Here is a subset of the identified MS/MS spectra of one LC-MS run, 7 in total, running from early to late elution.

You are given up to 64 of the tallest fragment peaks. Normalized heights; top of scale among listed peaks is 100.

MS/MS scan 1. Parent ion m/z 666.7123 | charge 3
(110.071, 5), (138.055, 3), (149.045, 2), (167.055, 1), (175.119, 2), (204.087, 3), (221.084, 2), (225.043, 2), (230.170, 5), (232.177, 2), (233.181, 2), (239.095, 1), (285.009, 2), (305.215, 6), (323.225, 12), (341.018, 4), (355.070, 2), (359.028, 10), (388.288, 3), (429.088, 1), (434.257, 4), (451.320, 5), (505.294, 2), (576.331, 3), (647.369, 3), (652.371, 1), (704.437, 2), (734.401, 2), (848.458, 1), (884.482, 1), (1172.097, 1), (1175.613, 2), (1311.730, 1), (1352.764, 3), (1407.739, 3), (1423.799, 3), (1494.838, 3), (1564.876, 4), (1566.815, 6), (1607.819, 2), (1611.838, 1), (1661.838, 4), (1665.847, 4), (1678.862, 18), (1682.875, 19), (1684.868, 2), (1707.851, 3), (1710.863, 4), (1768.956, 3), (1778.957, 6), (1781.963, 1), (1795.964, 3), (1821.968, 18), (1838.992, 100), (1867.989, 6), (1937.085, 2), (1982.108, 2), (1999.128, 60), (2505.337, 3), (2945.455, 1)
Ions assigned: 451.320 -> y1; 1564.876 -> y12; 434.257 -> b1; 505.294 -> b2; 576.331 -> b3; 647.369 -> b4; 734.401 -> b5; 704.437 -> y3-NH3; 305.215 -> cleaved tag
Match: [+304.2071]-EAAASNTNTLNRK[+304.2071] (highly likely)

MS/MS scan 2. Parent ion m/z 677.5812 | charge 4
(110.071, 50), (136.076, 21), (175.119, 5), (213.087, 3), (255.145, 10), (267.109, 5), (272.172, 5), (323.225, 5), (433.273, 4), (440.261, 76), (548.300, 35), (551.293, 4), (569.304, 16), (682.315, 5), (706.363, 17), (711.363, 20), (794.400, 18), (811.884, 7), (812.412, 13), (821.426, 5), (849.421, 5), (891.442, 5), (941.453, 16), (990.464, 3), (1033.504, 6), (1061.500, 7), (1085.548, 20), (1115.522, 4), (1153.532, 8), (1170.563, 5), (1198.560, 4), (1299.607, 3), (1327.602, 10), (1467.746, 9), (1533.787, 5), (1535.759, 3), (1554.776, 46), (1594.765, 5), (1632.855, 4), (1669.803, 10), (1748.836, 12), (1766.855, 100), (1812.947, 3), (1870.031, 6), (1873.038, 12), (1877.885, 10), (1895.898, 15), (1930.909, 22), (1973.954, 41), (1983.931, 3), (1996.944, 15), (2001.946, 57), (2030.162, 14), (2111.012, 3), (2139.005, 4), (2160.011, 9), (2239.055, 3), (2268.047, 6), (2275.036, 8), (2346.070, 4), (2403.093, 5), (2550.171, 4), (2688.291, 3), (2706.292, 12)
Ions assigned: 175.119 -> y1; 272.172 -> y2; 440.261 -> y4; 569.304 -> y5; 706.363 -> y6; 891.442 -> y9; 1085.548 -> y11; 1467.746 -> y14; 1554.776 -> y15; 1669.803 -> y16; 1766.855 -> y17; 1895.898 -> y18; 1996.944 -> y19; 2160.011 -> y20; 2275.036 -> y21; 2346.070 -> y22; 433.273 -> b2; 548.300 -> b3; 711.363 -> b4; 812.412 -> b5; 941.453 -> b6; 1153.532 -> b8; 811.884 -> b12²⁺; 1930.909 -> b16; 2001.946 -> b17; 2139.005 -> b18; 2268.047 -> b19; 255.145 -> y2-NH3; 551.293 -> y5-H2O; 1748.836 -> y17-H2O; 1877.885 -> y18-H2O; 990.464 -> y19-NH3²⁺; 794.400 -> b5-H2O; 1983.931 -> b17-H2O; 1061.500 -> b18-NH3²⁺; 1973.954 -> a17; 2111.012 -> a18; 213.087 -> PD internal; 267.109 -> HE internal; 682.315 -> PDSPRE internal; 110.071 -> imm. H; 136.076 -> imm. Y
Match: [+304.2071]-GADYTEPDSPREPPGGAHEPAPR (almost certain)

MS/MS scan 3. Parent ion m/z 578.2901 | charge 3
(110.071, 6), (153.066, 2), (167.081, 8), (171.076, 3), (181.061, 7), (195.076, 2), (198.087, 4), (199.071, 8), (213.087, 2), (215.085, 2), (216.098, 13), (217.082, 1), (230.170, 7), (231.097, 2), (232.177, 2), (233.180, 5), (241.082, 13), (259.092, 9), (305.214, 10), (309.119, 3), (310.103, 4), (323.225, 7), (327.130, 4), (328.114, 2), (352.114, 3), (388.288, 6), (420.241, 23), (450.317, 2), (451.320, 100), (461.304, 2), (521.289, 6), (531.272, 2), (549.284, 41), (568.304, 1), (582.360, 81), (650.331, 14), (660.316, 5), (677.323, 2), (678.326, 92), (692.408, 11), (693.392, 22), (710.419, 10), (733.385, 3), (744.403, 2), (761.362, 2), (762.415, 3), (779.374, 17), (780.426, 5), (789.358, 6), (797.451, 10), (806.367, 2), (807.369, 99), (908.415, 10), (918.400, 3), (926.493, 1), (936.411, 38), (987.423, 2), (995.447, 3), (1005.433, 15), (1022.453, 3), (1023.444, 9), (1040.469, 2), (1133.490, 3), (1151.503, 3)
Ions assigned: 451.320 -> y1; 582.360 -> y2; 710.419 -> y3; 797.451 -> y4; 926.493 -> y5; 420.241 -> b1; 549.284 -> b2; 678.326 -> b3; 807.369 -> b4; 936.411 -> b5; 1023.444 -> b6; 1151.503 -> b7; 692.408 -> y3-H2O; 693.392 -> y3-NH3; 780.426 -> y4-NH3; 531.272 -> b2-H2O; 660.316 -> b3-H2O; 789.358 -> b4-H2O; 918.400 -> b5-H2O; 1005.433 -> b6-H2O; 1133.490 -> b7-H2O; 521.289 -> a2; 650.331 -> a3; 779.374 -> a4; 908.415 -> a5; 995.447 -> a6; 198.087 -> SQ-H2O internal; 199.071 -> ES-H2O internal; 216.098 -> SQ internal; 217.082 -> ES internal; 231.097 -> EE-CO internal; 241.082 -> EE-H2O internal; 259.092 -> EE internal; 305.214 -> cleaved tag
Match: [+304.2071]-DEEEESQMK[+304.2071] (almost certain)

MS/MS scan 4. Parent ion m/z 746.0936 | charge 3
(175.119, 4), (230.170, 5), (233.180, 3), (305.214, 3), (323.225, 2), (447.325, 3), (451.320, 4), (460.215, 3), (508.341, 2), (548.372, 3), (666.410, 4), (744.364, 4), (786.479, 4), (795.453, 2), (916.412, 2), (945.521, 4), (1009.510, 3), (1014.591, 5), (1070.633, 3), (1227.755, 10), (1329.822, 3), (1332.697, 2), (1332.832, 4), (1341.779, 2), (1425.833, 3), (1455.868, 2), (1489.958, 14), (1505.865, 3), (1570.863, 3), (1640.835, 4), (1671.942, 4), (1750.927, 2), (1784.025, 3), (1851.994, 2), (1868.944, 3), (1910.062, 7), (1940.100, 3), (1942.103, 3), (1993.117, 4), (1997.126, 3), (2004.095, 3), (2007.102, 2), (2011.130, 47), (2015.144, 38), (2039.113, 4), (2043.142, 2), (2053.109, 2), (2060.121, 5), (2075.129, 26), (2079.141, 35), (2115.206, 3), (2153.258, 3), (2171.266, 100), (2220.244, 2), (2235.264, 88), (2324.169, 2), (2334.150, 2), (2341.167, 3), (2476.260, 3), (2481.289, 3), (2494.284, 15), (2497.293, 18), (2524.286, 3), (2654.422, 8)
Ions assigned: 451.320 -> y1; 508.341 -> y2; 666.410 -> y4; 795.453 -> y5; 1227.755 -> y6; 1455.868 -> y8; 1671.942 -> y10; 1009.510 -> b6; 1570.863 -> b8; 945.521 -> b6-CH4SO; 305.214 -> cleaved tag
Match: [+304.2071]-M[+15.9949]ISEIDK[+304.2071]EGTGK[+304.2071] (highly likely)

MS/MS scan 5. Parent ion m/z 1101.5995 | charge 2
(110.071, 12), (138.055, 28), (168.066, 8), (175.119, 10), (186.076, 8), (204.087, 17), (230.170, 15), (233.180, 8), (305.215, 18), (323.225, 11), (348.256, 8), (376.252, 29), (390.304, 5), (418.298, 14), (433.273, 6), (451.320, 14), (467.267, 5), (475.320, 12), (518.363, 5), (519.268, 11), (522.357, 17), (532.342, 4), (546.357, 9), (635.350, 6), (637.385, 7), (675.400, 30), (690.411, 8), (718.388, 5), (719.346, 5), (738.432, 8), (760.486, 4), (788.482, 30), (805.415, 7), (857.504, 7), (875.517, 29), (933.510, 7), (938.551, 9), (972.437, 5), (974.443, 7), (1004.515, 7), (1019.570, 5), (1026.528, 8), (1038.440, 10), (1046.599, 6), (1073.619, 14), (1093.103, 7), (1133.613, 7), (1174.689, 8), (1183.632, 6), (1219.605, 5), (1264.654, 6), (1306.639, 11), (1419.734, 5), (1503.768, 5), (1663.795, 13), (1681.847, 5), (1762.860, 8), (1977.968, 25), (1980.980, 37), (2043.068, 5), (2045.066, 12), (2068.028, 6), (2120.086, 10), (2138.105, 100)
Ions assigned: 451.320 -> y1; 522.357 -> y2; 637.385 -> y3; 738.432 -> y4; 938.551 -> y6; 1183.632 -> y8; 418.298 -> b1; 532.342 -> b2; 690.411 -> b4; 1019.570 -> b7; 1133.613 -> b8; 1264.654 -> b9; 390.304 -> a1; 305.215 -> cleaved tag
Match: [+304.2071]-INGTVTENMSLTDAK[+304.2071] (almost certain)

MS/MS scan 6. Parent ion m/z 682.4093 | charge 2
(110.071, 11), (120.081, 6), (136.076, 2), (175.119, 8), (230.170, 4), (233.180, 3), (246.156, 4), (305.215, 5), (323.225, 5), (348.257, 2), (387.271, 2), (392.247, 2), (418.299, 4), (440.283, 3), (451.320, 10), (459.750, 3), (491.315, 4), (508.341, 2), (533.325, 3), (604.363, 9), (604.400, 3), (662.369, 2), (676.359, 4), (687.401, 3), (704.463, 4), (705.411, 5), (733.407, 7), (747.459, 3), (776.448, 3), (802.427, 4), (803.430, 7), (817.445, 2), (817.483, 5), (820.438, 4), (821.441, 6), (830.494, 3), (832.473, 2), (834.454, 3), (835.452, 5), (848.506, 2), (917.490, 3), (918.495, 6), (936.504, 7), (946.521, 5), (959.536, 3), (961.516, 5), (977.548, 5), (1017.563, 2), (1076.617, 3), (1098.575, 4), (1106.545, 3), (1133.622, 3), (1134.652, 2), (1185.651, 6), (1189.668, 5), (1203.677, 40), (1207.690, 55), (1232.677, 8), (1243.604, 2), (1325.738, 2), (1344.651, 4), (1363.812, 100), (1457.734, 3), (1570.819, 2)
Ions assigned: 175.119 -> y1; 387.271 -> y3; 817.483 -> y7; 946.521 -> y8; 418.299 -> b1; 747.459 -> b4; 848.506 -> b5; 977.548 -> b6; 1076.617 -> b7; 830.494 -> b5-H2O; 959.536 -> b6-H2O; 1363.812 -> prec; 305.215 -> cleaved tag
Match: [+304.2071]-LETVTEVIR (highly likely)

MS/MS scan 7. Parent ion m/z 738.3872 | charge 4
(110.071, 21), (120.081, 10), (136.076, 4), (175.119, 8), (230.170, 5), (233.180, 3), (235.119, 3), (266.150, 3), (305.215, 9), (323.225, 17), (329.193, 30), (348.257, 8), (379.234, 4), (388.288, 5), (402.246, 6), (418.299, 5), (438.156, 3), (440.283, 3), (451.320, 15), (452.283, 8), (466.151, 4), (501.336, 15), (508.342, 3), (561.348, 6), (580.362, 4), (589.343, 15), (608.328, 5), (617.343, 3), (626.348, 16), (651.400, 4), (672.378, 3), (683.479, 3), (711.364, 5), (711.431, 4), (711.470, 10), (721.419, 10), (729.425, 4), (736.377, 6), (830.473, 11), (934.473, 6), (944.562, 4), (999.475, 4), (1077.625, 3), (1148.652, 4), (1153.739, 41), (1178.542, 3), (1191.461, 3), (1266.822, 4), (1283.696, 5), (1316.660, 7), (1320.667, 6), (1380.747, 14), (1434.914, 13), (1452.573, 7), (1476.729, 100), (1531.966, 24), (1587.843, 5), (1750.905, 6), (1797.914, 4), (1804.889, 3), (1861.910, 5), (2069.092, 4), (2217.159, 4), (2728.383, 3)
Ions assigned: 175.119 -> y1; 402.246 -> y3; 729.425 -> y6; 830.473 -> y7; 452.283 -> b1; 589.343 -> b2; 736.377 -> b3; 672.378 -> b3-CH4SO; 934.473 -> b5-CH4SO; 1178.542 -> b7-CH4SO; 561.348 -> a2; 110.071 -> imm. H; 120.081 -> imm. F; 305.215 -> cleaved tag
Match: [+304.2071]-FHM[+15.9949]FDEDEK[+304.2071]GFITIVDVQR (highly likely)

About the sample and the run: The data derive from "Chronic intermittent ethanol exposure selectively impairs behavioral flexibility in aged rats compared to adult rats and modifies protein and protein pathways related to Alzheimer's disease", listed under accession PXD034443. Taxon: Rattus norvegicus. The sample: material: hippocampus; time: aged (70 weeks old at start); tmt mix: ethanol gavage and water gavage rats; fraction: 2. The protease here was trypsin. Note that the instrument was Q Exactive HF.